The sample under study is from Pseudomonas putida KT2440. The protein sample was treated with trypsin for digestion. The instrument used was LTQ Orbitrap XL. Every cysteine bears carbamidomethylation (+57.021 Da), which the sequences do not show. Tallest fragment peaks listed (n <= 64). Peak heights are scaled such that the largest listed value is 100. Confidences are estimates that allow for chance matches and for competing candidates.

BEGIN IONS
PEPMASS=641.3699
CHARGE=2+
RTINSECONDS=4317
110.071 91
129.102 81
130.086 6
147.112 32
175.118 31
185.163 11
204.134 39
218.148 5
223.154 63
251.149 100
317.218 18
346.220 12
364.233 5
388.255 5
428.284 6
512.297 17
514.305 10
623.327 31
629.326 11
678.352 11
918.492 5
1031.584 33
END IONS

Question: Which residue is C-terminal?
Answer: K, lysine.

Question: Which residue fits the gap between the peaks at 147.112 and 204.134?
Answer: Measured gap 57.022 versus residue mass 57.021: a match to glycine (G).

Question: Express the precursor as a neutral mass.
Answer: It is 1280.725 Da, since (m/z − 1.00728) × 2 gives that value.

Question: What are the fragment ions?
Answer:
- y(1) +K, 147.112
- y(2) +G, 204.134
- y(3) +L, 317.218
- y(4) +A, 388.255
- y(9), 1031.584
- b(2) +HL, 251.149
- b(3) +I, 364.233
- y(1)-H2O, 129.102
- y(1)-NH3, 130.086
- b(3)-H2O, 346.220
- a(2), 223.154
- imm(H), 110.071

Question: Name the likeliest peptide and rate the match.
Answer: HLIKCEIALGK
Conf.: very strong

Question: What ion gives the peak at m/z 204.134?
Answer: mz=204.134; ion=y(2); description=the last 2 residues (GK), charge 1+

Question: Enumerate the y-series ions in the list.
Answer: y1, y2, y3, y4 and y9.